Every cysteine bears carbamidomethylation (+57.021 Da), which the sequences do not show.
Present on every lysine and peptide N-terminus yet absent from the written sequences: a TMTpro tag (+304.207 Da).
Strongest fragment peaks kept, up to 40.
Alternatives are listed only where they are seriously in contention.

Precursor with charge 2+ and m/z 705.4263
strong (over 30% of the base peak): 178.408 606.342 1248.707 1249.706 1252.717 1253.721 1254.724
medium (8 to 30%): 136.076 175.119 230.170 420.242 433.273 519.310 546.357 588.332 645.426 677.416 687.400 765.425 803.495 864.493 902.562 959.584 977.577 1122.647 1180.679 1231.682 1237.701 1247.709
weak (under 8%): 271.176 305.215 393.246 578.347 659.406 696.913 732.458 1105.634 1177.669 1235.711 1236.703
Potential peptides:
#1 QLVSAVGYLR: 0.99
Mods: only the fixed ones
Formula: C58[13C]7H109N15[15N]2O17
Theoretical neutral mass: 1408.8363 Da
Matched intensity: 23%
Protein match: PAS domain-containing serine/threonine-protein kinase (PASK, Q96RG2)
Protein positions: 1111-1120
Observed mass: 1408.838 Da
Order not fixed by the main ion series: none
Labelled peaks: 977.577 [y9], 433.273 [b1], 175.119 [y1], 959.584 [b7], 765.425 [y7], 803.495 [b5], 546.357 [b2], 864.493 [y8], 645.426 [b3], 136.076 [immonium Y], 902.562 [b6], 1122.647 [b8], 732.458 [b4], 271.176 [y2-NH3], 305.215 [tag ion], 696.913 [parent-NH3(2+)]

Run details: The specimen is from Homo sapiens. Cells lysed in 8 M urea/EPPS, reduced (TCEP), alkylated (iodoacetamide), methanol-chloroform precipitated, trypsin digested, TMT labelled and fractionated; analysed on Orbitrap Fusion Lumos. Protease: trypsin. Instrument: Orbitrap Fusion Lumos; fragmentation: HCD.